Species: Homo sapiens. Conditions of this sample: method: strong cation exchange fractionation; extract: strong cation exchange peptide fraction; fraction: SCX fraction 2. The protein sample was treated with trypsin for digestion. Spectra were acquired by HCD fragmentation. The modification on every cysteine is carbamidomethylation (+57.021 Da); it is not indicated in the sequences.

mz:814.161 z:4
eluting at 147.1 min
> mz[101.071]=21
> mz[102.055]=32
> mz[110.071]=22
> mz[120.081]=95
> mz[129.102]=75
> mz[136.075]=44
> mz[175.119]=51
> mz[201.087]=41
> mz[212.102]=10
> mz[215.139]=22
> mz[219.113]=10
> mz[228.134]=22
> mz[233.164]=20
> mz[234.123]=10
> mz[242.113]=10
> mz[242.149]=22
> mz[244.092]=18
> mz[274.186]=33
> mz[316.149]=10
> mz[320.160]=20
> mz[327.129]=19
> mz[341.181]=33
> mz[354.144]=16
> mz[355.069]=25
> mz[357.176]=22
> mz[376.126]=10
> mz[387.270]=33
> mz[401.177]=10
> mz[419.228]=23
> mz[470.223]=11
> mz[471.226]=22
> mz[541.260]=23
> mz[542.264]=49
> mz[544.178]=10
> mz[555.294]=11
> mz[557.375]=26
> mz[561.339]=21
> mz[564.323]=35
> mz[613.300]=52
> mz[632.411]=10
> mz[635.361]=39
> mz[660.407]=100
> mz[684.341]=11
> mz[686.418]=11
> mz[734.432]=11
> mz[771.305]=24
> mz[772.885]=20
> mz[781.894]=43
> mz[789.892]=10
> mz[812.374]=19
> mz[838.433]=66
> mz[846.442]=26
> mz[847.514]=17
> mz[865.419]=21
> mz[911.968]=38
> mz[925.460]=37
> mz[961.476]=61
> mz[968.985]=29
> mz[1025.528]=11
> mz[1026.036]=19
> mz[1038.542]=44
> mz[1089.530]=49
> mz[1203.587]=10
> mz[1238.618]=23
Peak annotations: 564.323 [y5], 635.361 [y6], 734.432 [y7], 847.514 [y8], 781.894 [y14 2+], 838.433 [y15 2+], 911.968 [y16 2+], 968.985 [y17 2+], 1025.528 [y18 2+], 865.419 [y23 3+], 561.339 [b5], 660.407 [b6], 789.892 [b14 2+], 129.102 [y1-H2O], 772.885 [y14-H2O 2+], 632.411 [a6], 228.134 [internal VAG], 320.160 [internal TAF], 419.228 [internal TAFV], 102.055 [immonium E], 120.081 [immonium F], 1026.036 [y18 2+ isotope]
Call: KITAFVPN[Deamidated]DGCLNFIEENDEVLVAGFGRK (confidence 40%); KITAFVPNDGCLN[Deamidated]FIEENDEVLVAGFGRK (confidence 30%); KITAFVPNDGCLNFIEENDEVLVAGFGRK at M+1 (confidence 20%)
Species: Homo sapiens
Observed mass: 3252.615 Da